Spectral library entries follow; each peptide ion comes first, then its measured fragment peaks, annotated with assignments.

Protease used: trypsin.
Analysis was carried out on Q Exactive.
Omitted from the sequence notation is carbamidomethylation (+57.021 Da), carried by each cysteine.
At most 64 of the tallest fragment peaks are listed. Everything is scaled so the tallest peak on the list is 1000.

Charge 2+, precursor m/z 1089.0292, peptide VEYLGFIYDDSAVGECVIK
1355.615,"1000" <y12>
705.361,"689" <y6>
229.118,"571" <b2>
1468.695,"510" <y13>
1673.793,"395"
1192.554,"337" <y11>
962.500,"302" <y9>
804.429,"297" <y7>
392.182,"292" <b3>
277.155,"291" <internal YL>
1077.523,"281" <y10>
519.296,"273" <y4>
249.160,"240" <internal YL-CO>
1672.778,"168" <y15>
1575.731,"161"
318.181,"156" <internal LGF>
875.463,"156" <y8>
709.356,"141" <b6>
201.124,"138" <a2>
1289.613,"128"
905.492,"116"
1357.607,"112"
347.102,"99" <internal GEC>
481.244,"94" <internal YLGF>
381.214,"93"
446.170,"92" <internal VGEC>
334.175,"91" <internal YLG>
670.357,"90"
1504.707,"82"
293.114,"70" <internal EY>
436.222,"69"
445.209,"66"
199.942,"66"
355.161,"65"
1616.772,"62"
651.265,"49"
504.282,"46"
552.192,"45"
228.134,"45" <internal AVG>
452.251,"44"
1174.596,"43"
494.230,"43"
817.424,"42"
1103.547,"40"
260.196,"40" <y2>
1786.846,"39"
388.187,"39"
648.336,"38" <y5>
681.359,"37" <a6>
1391.651,"35"
888.460,"35"
523.288,"34"
534.290,"33" <a5>
205.097,"32" <internal GF>
592.280,"30"
596.273,"30"
691.346,"30" <b6-H2O>
562.285,"30" <b5>
186.123,"29"
463.220,"29" <internal EYLG>
199.929,"28"
559.253,"28"
582.293,"27"
265.119,"27" <internal EY-CO>
How sure: confident

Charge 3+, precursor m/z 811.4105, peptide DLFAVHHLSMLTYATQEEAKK
1347.682,"1000" <b12-H2O>
1168.584,"771" <y10>
904.474,"759" <y8>
1067.538,"731" <y9>
1020.528,"720" <b9>
833.436,"664" <y7>
201.124,"557" <a2>
1133.560,"487" <b10-H2O>
1002.513,"441" <b9-H2O>
995.429,"417"
1151.571,"357" <b10>
820.410,"280" <b7>
933.494,"277" <b8>
229.118,"271" <b2>
1108.511,"232"
1199.590,"189"
1499.739,"181" <y13>
792.417,"173" <a7>
901.475,"170"
1281.667,"160" <y11>
447.225,"155" <b4>
2419.537,"136"
732.389,"135" <y6>
376.188,"135" <b3>
1221.599,"131"
604.332,"130" <y5>
683.354,"127" <b6>
1612.823,"124" <y14>
924.390,"122"
199.213,"117"
1321.607,"111"
1119.557,"110"
249.160,"101"
1329.673,"98"
1385.701,"98"
467.252,"93" <b8++>
2277.663,"79"
1103.563,"78"
199.223,"77"
1264.657,"73" <b11>
1152.556,"67"
1350.627,"67"
1263.654,"66" <y11-H2O>
346.246,"64" <y3>
715.363,"63" <y6-NH3>
683.244,"63"
943.972,"62" <y16++>
2486.757,"61"
453.255,"59"
175.119,"57"
562.291,"56"
237.124,"56"
774.406,"54"
1576.784,"53"
394.255,"51"
972.516,"51"
772.438,"51"
559.238,"50"
1767.894,"50"
1032.507,"48"
394.222,"48"
618.832,"48"
511.269,"47"
317.194,"47"
How sure: fairly confident

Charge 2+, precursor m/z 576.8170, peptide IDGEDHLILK
86.097,"1000" <Imm-L/I>
1039.542,"486" <y9>
780.353,"433" <b7>
667.269,"410" <b6>
924.515,"358" <y8>
120.081,"330"
129.103,"282" <y1-H2O>
147.113,"261" <y1>
84.081,"249" <Imm-K-NH3>
552.241,"217"
665.325,"210"
893.436,"196" <b8>
130.087,"183" <y1-NH3>
639.274,"153" <a6>
201.123,"152" <a2>
260.197,"146" <y2>
554.185,"135"
229.119,"126" <b2>
623.424,"120" <y5>
752.358,"108" <a7>
183.113,"99"
738.450,"99" <y6>
778.410,"91"
762.342,"85" <b7-H2O>
649.257,"83" <b6-H2O>
102.056,"76" <Imm-E>
486.365,"74" <y4>
1021.525,"74" <y9-H2O>
524.247,"71"
366.177,"70" <internal DHL>
110.071,"69" <Imm-H>
439.157,"64" <internal GEDH>
373.281,"62" <y3>
808.311,"61"
701.384,"61"
315.202,"60"
875.424,"57" <b8-H2O>
315.166,"55"
479.261,"54" <internal DHLI>
157.134,"49"
572.340,"46"
136.076,"44"
84.045,"42" <Imm-E-H2O>
637.330,"41"
251.150,"41" <internal HL>
526.189,"41"
332.192,"40"
253.093,"36" <internal DH>
879.345,"35"
258.145,"35" <a3>
286.140,"34" <b3>
187.071,"32" <internal GE>
865.444,"32" <a8>
411.162,"31"
364.234,"30" <internal HLI>
477.319,"30" <internal HLIL>
807.308,"30"
207.113,"28"
621.264,"28"
345.087,"27"
592.345,"26"
80.329,"25"
734.347,"24"
242.186,"23" <y2-H2O>
How sure: confident

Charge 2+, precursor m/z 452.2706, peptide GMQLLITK
113.071,"1000"
86.097,"744" <Imm-L/I>
161.074,"468" <a2>
248.161,"422" <y2>
101.071,"338" <Imm-Q>
697.460,"306" <y6-H2O>
72.082,"274"
698.444,"240" <y6-NH3>
147.113,"236" <y1>
361.244,"233" <y3>
355.234,"230" <internal QLL>
244.166,"229"
129.103,"226" <y1-H2O>
587.412,"225" <y5>
474.329,"211" <y4>
715.471,"196" <y6>
203.103,"183"
136.076,"180"
74.061,"176" <Imm-T>
84.081,"170" <Imm-K-NH3>
84.045,"158" <Imm-Q-NH3>
139.124,"148"
189.069,"146" <b2>
130.087,"131" <y1-NH3>
231.097,"129"
104.053,"124" <Imm-M>
120.081,"123"
242.150,"115" <internal QL>
227.175,"104" <internal LL>
317.128,"79" <b3>
217.137,"79"
427.302,"78"
230.150,"75" <y2-H2O>
199.181,"71" <internal LL-CO>
338.207,"69"
157.097,"69"
284.197,"68"
102.055,"67"
337.223,"63"
674.425,"62"
575.355,"61"
215.139,"56" <internal IT>
187.144,"56" <internal IT-CO>
408.224,"56"
252.109,"54"
201.123,"54"
197.128,"53" <internal IT-H2O>
281.124,"53"
205.100,"52"
391.233,"52"
261.156,"49"
181.097,"43"
213.160,"41"
140.071,"41"
199.947,"40"
110.072,"40"
175.119,"38"
399.177,"35"
470.214,"35"
173.129,"34"
168.065,"33"
310.213,"31"
462.271,"30"
402.236,"29"
How sure: confident